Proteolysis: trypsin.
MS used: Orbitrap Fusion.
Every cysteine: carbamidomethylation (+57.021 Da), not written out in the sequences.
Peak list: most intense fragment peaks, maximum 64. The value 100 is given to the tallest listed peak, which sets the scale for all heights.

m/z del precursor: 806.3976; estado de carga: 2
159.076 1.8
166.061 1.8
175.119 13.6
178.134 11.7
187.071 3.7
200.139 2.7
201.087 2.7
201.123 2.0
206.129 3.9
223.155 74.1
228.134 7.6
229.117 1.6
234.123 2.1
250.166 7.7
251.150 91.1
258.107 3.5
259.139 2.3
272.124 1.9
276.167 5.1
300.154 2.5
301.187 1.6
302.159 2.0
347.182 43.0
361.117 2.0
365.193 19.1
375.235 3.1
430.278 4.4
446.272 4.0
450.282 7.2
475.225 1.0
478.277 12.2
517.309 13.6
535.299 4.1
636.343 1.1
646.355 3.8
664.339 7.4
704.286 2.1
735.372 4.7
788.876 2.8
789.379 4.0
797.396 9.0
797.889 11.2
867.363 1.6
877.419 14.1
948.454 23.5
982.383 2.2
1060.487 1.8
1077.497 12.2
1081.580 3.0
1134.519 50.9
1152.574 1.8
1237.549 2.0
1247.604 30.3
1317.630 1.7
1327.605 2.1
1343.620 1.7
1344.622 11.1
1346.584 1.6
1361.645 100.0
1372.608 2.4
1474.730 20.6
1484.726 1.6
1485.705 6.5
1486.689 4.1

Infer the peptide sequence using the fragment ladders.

Since the precursor at m/z 806.3976 has charge 2+, its neutral mass is 1610.781 Da.

Reading from the C-terminal end, the y series starts at water plus a proton (19.018):
y1 175.119: +156.101 = R
y2 276.167: +101.048 = T
y3 375.235: +99.068 = V
y4 446.272: +71.037 = A
y5 517.309: +71.037 = A
y6 646.355: +129.046 = E
y8 877.419: +231.064 = a gap that may be A + C(+57.02) (this step gives no order)
y9 948.454: +71.035 = A
y10 1077.497: +129.043 = E
y11 1134.519: +57.022 = G
y12 1247.604: +113.085 = L/I
y13 1361.645: +114.041 = N
y14 1474.730: +113.085 = L/I
MH+ - last y ion: 137.06 = H

The b-ion series, read from the N-terminus, with a start of 1.007 (one proton):
b2 251.150: +250.143 = a gap that may be H + L/I (this step gives no order)
b3 365.193: +114.043 = N
b4 478.277: +113.084 = L/I
b5 535.299: +57.022 = G
b6 664.339: +129.040 = E
b7 735.372: +71.033 = A

Combined: HLNLGEA<231.064>EAAVTR. These steps give only the mass of each gap. Any L could be I.

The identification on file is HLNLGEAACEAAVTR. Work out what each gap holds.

AC[Carbamidomethyl] accounts for the 231.064 gap (calc. 231.068).
The peptide's calculated mass is 1610.783 Da.

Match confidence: 99%
Peak assignments: 159.076 (internal GE-CO) | 175.119 (y1) | 187.071 (internal GE) | 200.139 (internal LN-CO) | 201.087 (internal EA) | 201.123 (internal VT) | 223.155 (a2) | 228.134 (internal LN) | 251.150 (b2) | 258.107 (internal GEA) | 259.139 (y2-NH3) | 272.124 (internal EAA) | 276.167 (y2) | 300.154 (internal LGE) | 347.182 (b3-H2O) | 361.117 (internal ACE) | 365.193 (b3) | 375.235 (y3) | 446.272 (y4) | 450.282 (a4) | 478.277 (b4) | 517.309 (y5) | 535.299 (b5) | 636.343 (a6) | 646.355 (y6) | 664.339 (b6) | 735.372 (b7) | 797.396 (precursor-H2O²⁺) | 797.889 (precursor-NH3²⁺) | 877.419 (y8) | 948.454 (y9) | 1077.497 (y10) | 1134.519 (y11) | 1247.604 (y12) | 1344.622 (y13-NH3) | 1361.645 (y13) | 1474.730 (y14)